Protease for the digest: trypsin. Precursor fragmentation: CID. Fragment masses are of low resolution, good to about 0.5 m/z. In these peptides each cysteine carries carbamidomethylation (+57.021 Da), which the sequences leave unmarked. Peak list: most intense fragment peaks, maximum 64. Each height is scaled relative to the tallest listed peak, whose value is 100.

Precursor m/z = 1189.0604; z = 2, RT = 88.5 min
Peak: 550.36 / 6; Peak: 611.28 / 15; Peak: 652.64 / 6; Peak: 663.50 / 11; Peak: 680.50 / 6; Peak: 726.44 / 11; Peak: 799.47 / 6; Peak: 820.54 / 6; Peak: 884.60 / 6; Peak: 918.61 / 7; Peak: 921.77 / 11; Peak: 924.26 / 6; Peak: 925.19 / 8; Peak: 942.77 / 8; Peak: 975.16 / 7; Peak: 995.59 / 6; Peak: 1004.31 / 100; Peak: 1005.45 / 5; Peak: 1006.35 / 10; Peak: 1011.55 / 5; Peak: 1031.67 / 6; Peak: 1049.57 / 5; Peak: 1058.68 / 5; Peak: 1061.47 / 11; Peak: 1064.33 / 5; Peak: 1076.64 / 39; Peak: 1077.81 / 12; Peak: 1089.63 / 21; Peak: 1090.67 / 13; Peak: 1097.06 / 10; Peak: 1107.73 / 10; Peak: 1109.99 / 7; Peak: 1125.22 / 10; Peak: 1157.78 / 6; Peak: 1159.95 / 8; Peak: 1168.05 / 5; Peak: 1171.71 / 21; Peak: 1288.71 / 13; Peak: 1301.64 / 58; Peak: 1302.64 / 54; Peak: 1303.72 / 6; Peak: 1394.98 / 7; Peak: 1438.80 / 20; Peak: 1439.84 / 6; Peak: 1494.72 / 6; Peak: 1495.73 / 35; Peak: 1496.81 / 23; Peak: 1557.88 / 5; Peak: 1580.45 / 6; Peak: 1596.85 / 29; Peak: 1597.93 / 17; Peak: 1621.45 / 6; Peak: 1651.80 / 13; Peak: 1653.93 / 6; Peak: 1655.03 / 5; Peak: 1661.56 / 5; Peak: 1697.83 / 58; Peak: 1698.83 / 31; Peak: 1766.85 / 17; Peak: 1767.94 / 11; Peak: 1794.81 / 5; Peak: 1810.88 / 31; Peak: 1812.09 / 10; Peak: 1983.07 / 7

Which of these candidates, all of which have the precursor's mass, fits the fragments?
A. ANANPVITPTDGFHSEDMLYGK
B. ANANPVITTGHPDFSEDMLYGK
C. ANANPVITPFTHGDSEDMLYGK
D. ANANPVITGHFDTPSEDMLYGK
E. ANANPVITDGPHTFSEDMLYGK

B, i.e. ANANPVITTGHPDFSEDMLYGK. Count the b and y ions that match: 12 for A, 18 for B, 12 for C, 13 for D and 14 for E.

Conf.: very strong
Annotation: {"611.28": "y5", "726.44": "y6", "1089.63": "y9", "1301.64": "y11", "1438.80": "y12", "1495.73": "y13", "1596.85": "y14", "1697.83": "y15", "1810.88": "y16", "1004.31": "y18^2", "1061.47": "y19^2", "680.50": "b7", "1076.64": "b11", "1288.71": "b13", "1651.80": "b16", "1766.85": "b17", "550.36": "b6-17", "663.50": "b7-17", "1058.68": "b11-18", "1494.72": "a15", "1983.07": "a19", "1077.81": "b11 iso1", "1090.67": "y9 iso1", "1302.64": "y11 iso1", "1439.84": "y12 iso1", "1496.81": "y13 iso1", "1597.93": "y14 iso1", "1698.83": "y15 iso1", "1767.94": "b17 iso1"}